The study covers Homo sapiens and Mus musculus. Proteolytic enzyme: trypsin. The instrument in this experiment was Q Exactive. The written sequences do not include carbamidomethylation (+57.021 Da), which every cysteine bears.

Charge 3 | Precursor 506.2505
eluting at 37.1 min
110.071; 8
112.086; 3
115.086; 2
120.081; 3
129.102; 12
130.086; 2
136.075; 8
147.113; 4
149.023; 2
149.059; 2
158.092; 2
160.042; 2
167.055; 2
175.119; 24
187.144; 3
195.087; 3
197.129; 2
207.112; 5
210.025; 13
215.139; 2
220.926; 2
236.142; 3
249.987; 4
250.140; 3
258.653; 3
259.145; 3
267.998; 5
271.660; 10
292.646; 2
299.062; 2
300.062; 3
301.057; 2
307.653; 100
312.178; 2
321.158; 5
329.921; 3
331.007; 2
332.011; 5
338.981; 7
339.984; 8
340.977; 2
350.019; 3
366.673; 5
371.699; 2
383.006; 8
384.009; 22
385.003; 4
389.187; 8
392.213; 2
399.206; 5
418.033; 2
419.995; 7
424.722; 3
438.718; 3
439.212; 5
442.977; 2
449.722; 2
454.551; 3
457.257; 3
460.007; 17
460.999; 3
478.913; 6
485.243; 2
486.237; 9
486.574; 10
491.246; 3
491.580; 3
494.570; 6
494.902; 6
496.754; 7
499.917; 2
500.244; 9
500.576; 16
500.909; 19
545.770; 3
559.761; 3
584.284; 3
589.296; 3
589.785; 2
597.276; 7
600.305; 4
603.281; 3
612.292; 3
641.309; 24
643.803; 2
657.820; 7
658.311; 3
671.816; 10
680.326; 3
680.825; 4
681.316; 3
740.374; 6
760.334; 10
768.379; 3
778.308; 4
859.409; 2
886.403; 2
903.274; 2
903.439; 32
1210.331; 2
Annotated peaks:
110.07 → immonium H
112.09 → immonium R-17
136.08 → immonium Y
158.09 → y1-17
175.12 → y1
250.14 → b4^2
292.65 → y5^2
307.65 → b5^2
312.18 → y2
321.16 → y6^2
389.19 → b6^2
399.21 → y3
438.72 → b7^2
500.24 → precursor-18^3
500.58 → precursor-17^3
500.91 → precursor-17^3+i
559.76 → b10^2
584.28 → y5
597.28 → b5-17
603.28 → b11^2
641.31 → y6
643.80 → y11-17^2
671.82 → b12^2
740.37 → y7
760.33 → b6-17
859.41 → b7-17
886.40 → y8-17
903.44 → y8
Candidate sequences:
1. GRREDYVGGQSHR: 99%
PTMs: none | Elemental formula: C61H97N25O21 | Calculated mass: 1515.7291 Da | Precursor error: +0.4 ppm | Backbone bonds with an ion: 8 of 12 | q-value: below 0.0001 | Protein: E3 ubiquitin-protein ligase RBBP6 (RBBP6, Q7Z6E9) | Organism: Homo sapiens | Neutral mass: 1515.730 Da | Residues the ladder does not order: G1-E4, G9-Q10